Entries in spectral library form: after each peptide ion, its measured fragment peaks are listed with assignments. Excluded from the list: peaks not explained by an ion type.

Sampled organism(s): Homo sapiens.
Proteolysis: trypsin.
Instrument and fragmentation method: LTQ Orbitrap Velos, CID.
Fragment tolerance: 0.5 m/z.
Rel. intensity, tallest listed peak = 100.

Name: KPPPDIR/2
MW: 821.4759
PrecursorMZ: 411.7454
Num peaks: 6
174.9 8 y1
288.0 99 y2
347.5 57 y6++
402.5 55 parent-H2O++
535.1 100 b5
597.2 8 y5
Assignment confidence: highly likely, 90%